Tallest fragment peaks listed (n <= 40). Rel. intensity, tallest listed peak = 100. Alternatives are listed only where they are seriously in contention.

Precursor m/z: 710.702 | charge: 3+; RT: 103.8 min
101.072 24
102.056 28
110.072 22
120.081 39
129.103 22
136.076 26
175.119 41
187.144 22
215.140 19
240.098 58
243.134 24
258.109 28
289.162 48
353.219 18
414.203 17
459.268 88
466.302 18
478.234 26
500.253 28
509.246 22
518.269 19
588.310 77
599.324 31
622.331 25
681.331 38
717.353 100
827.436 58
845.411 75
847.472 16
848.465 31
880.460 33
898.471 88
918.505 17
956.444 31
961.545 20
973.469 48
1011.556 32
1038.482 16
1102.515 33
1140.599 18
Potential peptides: {"[Acetyl]-SKLKSIEQSIEQEEGLNR": "90%"}
Modifications: acetylation on the N-terminus
Monoisotopic mass: 2129.0964 Da
Share of listed intensity explained: 47%
Backbone bonds with an ion: 6 of 17
Protein: Syntaxin-1A (STX1A, Q16623)
Position in protein: 91-108
Stretches of unproven order: S1-E11, G15-L16
Assignments:
- y6, 717.353
- y4, 459.268
- y5, 588.310
- y7, 845.411
- int EQ-H2O, 240.098
- y2, 289.162
- y1, 175.119
- y8-H2O, 956.444
- a1, 102.056
- int EQ, 258.109
- int IE, 243.134
- imm(Q), 101.072
- int IE-CO, 215.140
- b3-H2O, 353.219
- y7-H2O 2+, 414.203

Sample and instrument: The sample material stems from Homo sapiens. Conditions of this sample: material: bladder tissue; method: LC-MS/MS, Q Exactive HF. Proteolysis: trypsin. Ions fragmented via HCD.